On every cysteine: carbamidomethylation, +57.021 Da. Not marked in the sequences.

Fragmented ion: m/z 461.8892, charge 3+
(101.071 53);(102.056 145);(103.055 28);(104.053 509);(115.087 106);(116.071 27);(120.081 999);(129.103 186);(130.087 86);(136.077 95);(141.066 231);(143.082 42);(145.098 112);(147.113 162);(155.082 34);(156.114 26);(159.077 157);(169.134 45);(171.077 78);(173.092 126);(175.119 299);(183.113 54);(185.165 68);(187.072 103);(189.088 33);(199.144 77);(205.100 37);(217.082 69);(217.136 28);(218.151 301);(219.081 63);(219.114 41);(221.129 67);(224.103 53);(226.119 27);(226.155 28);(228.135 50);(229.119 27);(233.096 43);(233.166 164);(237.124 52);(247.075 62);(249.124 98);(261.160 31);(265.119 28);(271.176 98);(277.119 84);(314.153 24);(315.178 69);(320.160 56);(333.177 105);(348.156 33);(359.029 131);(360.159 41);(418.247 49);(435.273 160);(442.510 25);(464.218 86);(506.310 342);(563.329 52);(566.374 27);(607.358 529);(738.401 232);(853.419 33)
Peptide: ATFEAASELMDAK [almost certain, 99%]
Modifications: none | Precursor error: +5.0 ppm | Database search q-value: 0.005 | Source protein: Small ribosomal subunit protein uS5 (rpsE, A0AA87NSF2) | Order not fixed by the main ion series: A1-T2, E4-L9
Ion assignments: 102.056 = immonium E; 104.053 = immonium M; 120.081 = immonium F; 129.103 = y1-H2O; 130.087 = y1-NH3; 145.098 = a2; 147.113 = y1; 155.082 = b2-H2O; 173.092 = b2; 218.151 = y2; 320.160 = b3; 333.177 = y3; 348.156 = internal-FEA; 360.159 = internal-LMD; 464.218 = y4
Probable second peptide in the scan: ADMTAFLR, 2+, precursor 462.74. Ions: 175.119 = y1; 187.072 = b2; 435.273 = y3; 506.310 = y4; 607.358 = y5; 738.401 = y6

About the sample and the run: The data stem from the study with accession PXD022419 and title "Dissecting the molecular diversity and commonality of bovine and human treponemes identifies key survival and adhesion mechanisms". Experimental condition: organism: Treponema sp. T19; material: cell pellet. The digesting enzyme was trypsin. MS instrument: Q Exactive.